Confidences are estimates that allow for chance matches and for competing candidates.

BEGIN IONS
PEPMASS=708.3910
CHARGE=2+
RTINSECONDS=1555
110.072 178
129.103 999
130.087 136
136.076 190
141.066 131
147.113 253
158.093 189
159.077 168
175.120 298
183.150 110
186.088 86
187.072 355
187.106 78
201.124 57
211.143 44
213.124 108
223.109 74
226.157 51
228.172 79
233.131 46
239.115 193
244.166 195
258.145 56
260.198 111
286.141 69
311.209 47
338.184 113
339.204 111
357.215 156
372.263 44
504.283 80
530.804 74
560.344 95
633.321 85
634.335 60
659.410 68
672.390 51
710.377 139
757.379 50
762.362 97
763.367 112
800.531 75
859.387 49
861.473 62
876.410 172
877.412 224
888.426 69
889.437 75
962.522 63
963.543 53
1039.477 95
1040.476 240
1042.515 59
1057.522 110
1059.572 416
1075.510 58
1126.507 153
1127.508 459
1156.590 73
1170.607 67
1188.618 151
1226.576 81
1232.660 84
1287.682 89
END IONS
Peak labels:
mz,ion
129.103,y1-H2O
1059.572,y10
147.113,y1
357.215,b3
1188.618,y11
130.087,y1-NH3
339.204,b3-H2O
260.198,y2
1057.522,b10
560.344,y5
1287.682,y12
228.172,b2
1156.590,b11
286.141,PTS internal
659.410,y6
1170.607,y11-H2O
962.522,y9
861.473,y8
757.379,b7
211.143,b2-NH3
Candidate peptides:
#1 KVEPTSDVSNVLK - 99%
Mods: none; Chemical formula: C61H106N16O22; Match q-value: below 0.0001

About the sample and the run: Proteins were cut into peptides with trypsin. These are HCD spectra.